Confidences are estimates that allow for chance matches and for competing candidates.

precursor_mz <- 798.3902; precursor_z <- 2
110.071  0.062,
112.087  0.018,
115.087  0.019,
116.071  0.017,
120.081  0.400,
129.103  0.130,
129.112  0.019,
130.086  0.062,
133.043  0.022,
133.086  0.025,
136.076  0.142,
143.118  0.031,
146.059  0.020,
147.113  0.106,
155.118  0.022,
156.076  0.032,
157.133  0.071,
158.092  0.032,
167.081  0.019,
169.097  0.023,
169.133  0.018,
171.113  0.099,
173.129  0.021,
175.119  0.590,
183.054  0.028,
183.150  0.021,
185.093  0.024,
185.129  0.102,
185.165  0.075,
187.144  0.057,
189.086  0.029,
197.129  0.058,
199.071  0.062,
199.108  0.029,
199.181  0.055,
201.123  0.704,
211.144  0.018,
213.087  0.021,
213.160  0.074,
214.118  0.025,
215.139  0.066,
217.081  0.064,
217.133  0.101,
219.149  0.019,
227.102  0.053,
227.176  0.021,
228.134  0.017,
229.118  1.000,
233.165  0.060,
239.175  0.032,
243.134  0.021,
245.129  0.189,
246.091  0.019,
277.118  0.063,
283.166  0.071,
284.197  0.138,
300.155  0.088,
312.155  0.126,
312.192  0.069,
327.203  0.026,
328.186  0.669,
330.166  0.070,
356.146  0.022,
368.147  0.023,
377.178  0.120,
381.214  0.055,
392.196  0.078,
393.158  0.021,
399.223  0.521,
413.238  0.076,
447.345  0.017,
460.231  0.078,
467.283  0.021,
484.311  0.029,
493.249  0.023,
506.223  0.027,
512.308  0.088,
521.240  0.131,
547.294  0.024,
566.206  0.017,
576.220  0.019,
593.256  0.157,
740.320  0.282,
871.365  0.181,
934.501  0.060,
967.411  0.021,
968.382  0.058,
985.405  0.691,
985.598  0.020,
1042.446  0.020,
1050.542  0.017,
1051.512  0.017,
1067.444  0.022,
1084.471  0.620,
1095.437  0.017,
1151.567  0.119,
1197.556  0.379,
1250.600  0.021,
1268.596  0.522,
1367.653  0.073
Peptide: DLVALVNMFSESDR, high, 99%
Precursor mass error: -0.2 ppm
Intensity explained: 73%
Backbone bonds with an ion: 11 of 13
Ion assignments: {"imm. R-NH3": 112.087, "imm. F": 120.081, "internal VA-CO": 143.118, "internal AL-CO": 157.133, "y1-NH3": 158.092, "internal VA": 171.113, "y1": 175.119, "internal AL": 185.129, "internal LV-CO": 185.165, "internal SE-CO": 189.086, "internal SE-H2O": 199.071, "a2": 201.123, "internal LV": 213.160, "internal VN": 214.118, "internal SE": 217.081, "b2": 229.118, "internal NM": 246.091, "internal LVA": 284.197, "internal LVN": 327.203, "b3": 328.186, "y3": 377.178, "b4-H2O": 381.214, "internal NMF": 393.158, "b4": 399.223, "a5": 484.311, "y4": 506.223, "b5": 512.308, "y5-NH3": 576.220, "y5": 593.256, "y6": 740.320, "y7": 871.365, "y8-NH3": 968.382, "y8": 985.405, "y9-NH3": 1067.444, "y9": 1084.471, "y10": 1197.556, "y11": 1268.596, "y12": 1367.653}

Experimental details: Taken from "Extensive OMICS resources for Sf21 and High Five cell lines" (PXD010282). Species in the dataset: Spodoptera frugiperda and Trichoplusia ni. Experimental condition: strain: Sf21; material: cells; extract: tryptic peptides, high pH reversed-phase prefractionated; method: MaxQuant Andromeda peak list, HCD FTMS. Proteolytic enzyme: trypsin. Charge deconvolution was applied to those fragments whose charge was readable.